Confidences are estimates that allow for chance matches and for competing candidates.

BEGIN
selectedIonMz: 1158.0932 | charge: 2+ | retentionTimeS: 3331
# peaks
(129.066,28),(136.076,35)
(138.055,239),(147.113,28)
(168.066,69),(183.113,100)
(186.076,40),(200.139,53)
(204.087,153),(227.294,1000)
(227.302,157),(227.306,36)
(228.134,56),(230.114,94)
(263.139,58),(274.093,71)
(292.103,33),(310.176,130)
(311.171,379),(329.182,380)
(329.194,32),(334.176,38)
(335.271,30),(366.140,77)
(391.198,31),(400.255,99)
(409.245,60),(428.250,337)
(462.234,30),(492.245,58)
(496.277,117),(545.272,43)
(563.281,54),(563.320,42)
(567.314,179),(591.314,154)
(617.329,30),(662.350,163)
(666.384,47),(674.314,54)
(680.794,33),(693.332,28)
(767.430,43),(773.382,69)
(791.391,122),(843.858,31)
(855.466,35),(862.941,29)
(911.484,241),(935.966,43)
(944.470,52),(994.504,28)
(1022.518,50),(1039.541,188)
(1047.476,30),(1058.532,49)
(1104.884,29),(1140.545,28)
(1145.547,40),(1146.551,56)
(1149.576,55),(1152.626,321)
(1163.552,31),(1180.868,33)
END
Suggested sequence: VTQVYAEN(+0.98)GTVLQGSTVASVYK 90%
PTMs: deamidation on N8
Molecular formula: C102H163N25O36
Monoisotopic mass: 2314.1693 Da
Precursor error: +1.1 ppm
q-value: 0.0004
Protein match: Serum paraoxonase/arylesterase 1 (PON1, P27169)
Protein's organism: Homo sapiens
Peak annotations: {"136.076": "immonium Y", "147.113": "y1", "183.113": "b2-H2O", "200.139": "internal QV-CO", "228.134": "internal QV", "230.114": "internal TQ", "263.139": "internal VY", "310.176": "y2", "311.171": "b3-H2O", "329.182": "b3", "334.176": "internal VYA", "391.198": "internal QVY", "400.255": "a4", "409.245": "y3", "428.250": "b4", "462.234": "internal QVYA", "492.245": "internal TQVY", "496.277": "y4", "563.320": "a5", "567.314": "y5", "591.314": "b5", "662.350": "b6", "666.384": "y6", "767.430": "y7", "773.382": "b7-H2O", "791.391": "b7", "862.941": "y17++", "911.484": "y9", "935.966": "y18-NH3++", "944.470": "y18++", "1022.518": "y10-NH3", "1039.541": "y10", "1145.547": "b11-H2O", "1146.551": "b11-H2O 13C", "1149.576": "precursor-NH3++", "1152.626": "y11", "1163.552": "b11"}

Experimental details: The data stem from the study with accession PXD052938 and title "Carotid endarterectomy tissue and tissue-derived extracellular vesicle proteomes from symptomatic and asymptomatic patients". The sample is from Homo sapiens. Digestion protease: trypsin. The instrument in this experiment was Orbitrap Exploris 480; ions were fragmented by HCD.